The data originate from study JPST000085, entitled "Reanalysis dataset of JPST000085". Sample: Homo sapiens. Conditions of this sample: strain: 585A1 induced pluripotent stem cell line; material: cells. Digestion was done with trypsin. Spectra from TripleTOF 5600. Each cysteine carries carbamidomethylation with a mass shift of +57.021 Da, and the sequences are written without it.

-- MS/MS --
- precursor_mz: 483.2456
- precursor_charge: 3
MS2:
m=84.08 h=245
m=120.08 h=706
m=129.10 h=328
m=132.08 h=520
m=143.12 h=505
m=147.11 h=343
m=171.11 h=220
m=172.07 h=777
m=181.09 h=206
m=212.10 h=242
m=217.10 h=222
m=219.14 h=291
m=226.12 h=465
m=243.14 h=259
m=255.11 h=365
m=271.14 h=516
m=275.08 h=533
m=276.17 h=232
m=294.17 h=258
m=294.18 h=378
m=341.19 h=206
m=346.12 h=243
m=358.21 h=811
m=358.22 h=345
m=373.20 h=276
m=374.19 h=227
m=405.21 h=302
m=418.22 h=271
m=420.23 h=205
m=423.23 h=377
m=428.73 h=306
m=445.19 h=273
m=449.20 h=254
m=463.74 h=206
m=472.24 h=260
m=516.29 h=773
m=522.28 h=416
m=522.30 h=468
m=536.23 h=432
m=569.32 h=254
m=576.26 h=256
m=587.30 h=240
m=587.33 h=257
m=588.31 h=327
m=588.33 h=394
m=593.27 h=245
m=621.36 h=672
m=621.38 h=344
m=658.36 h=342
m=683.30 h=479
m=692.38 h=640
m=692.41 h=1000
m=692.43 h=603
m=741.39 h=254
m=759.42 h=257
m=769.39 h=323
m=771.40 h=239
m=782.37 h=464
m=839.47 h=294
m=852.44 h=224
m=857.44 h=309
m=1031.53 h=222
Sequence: GNVFSSPTAAGTPNK
Reliability: 99%
Mods: none
Elemental formula: C62H98N18O22
Share of listed intensity explained: 29%
Bonds covered: 9 of 14
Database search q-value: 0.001
Source protein: Caldesmon (CALD1, Q05682)
Location: 719-733
Taxon: Homo sapiens
Measured neutral mass: 1446.715 Da
Marked peaks:
m/z 358.21: y3
m/z 172.07: b2
m/z 516.29: y5
m/z 120.08: immonium F
m/z 271.14: b3
m/z 147.11: y1
m/z 658.36: y7
m/z 129.10: y1-H2O
m/z 428.73: y9²⁺
m/z 472.24: y10²⁺
m/z 243.14: a3
m/z 741.39: y8-H2O
m/z 84.08: immonium K-NH3
m/z 587.30: y6
m/z 341.19: y3-NH3
m/z 463.74: y10-NH3²⁺